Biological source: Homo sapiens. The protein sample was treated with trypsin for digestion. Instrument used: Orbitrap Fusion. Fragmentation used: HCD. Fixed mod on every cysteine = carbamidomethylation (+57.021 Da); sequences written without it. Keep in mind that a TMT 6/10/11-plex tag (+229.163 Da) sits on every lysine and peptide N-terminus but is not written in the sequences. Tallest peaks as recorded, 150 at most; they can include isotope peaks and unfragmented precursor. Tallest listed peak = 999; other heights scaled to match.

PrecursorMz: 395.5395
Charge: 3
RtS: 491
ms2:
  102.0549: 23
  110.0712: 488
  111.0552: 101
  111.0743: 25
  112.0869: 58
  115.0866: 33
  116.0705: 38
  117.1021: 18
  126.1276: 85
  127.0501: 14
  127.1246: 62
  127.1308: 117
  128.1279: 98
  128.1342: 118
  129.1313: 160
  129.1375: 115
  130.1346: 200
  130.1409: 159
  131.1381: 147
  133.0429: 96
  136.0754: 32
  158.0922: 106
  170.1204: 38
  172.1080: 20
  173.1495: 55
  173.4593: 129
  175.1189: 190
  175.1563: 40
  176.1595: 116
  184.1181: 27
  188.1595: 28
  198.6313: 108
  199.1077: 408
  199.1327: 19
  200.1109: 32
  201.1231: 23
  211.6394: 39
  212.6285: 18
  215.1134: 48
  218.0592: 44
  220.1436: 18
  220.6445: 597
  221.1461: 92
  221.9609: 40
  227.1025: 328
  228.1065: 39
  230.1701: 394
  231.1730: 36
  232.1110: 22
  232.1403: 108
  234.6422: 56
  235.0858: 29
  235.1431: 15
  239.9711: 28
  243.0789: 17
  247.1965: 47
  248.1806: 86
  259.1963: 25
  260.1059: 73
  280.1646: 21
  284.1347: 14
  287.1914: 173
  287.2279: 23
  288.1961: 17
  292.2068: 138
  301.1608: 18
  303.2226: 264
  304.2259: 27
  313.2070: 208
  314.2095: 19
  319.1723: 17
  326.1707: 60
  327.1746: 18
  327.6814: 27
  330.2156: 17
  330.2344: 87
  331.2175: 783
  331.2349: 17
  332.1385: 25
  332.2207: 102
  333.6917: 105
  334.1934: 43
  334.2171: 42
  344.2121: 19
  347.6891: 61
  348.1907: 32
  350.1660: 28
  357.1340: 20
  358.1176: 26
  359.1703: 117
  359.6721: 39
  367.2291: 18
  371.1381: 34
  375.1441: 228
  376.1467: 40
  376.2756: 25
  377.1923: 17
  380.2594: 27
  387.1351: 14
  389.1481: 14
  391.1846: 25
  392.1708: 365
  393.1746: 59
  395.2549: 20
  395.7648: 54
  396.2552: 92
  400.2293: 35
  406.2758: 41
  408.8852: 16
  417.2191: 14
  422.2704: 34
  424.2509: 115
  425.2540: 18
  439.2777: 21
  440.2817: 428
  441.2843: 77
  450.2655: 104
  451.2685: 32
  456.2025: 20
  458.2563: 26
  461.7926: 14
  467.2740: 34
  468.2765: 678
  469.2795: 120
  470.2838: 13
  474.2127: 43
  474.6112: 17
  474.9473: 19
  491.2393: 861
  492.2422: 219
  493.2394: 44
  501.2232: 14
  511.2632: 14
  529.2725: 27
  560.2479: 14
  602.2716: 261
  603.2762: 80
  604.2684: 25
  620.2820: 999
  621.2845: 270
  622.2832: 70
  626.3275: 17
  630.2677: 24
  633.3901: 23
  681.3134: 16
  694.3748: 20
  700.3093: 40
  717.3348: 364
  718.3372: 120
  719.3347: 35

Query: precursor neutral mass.
The value is 1183.597 Da, the product of (m/z − 1.00728) and 3.

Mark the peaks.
{"102.0549": "E immonium", "110.0712": "H immonium", "111.0743": "H immonium isotope", "112.0869": "R-NH3 immonium", "126.1276": "reporter", "127.1246": "reporter", "127.1308": "reporter", "128.1279": "reporter", "128.1342": "reporter", "129.1313": "reporter", "129.1375": "reporter", "130.1346": "reporter", "130.1409": "reporter", "131.1381": "reporter", "133.0429": "C(cam) immonium", "158.0922": "y1-NH3", "175.1189": "y1", "199.1077": "internal PE-CO", "200.1109": "internal PE-CO isotope", "215.1134": "y2-NH3", "218.0592": "internal CG", "227.1025": "internal PE", "228.1065": "internal PE isotope", "230.1701": "whole tag", "231.1730": "whole tag isotope", "232.1110": "internal VC-CO", "232.1403": "y2", "234.6422": "b2++", "235.1431": "b2++ isotope", "260.1059": "internal VC", "303.2226": "a1", "304.2259": "a1 isotope", "326.1707": "internal PEV", "327.1746": "internal PEV isotope", "331.2175": "b1", "332.2207": "b1 isotope", "347.6891": "b4++", "348.1907": "b4++ isotope", "350.1660": "y6-H2O++", "359.1703": "y6++", "359.6721": "y6++ isotope", "371.1381": "internal EVC-H2O", "375.1441": "y3-NH3", "376.1467": "y3-NH3 isotope", "389.1481": "internal EVC", "392.1708": "y3", "393.1746": "y3 isotope", "440.2817": "a2", "441.2843": "a2 isotope", "450.2655": "b2-H2O", "451.2685": "b2-H2O isotope", "468.2765": "b2", "469.2795": "b2 isotope", "470.2838": "b2 2nd isotope", "474.2127": "y4-NH3", "491.2393": "y4", "492.2422": "y4 isotope", "602.2716": "y5-H2O", "603.2762": "y5-H2O isotope", "620.2820": "y5", "621.2845": "y5 isotope", "622.2832": "y5 2nd isotope", "694.3748": "b4", "700.3093": "y6-NH3", "717.3348": "y6", "718.3372": "y6 isotope", "719.3347": "y6 2nd isotope"}

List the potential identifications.
THPEVCGR
Probability: 0.99
Runners-up: none

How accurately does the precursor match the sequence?
From the calculated m/z, 395.5396, an error of -0.3 ppm follows.

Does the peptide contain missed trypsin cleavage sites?
Zero.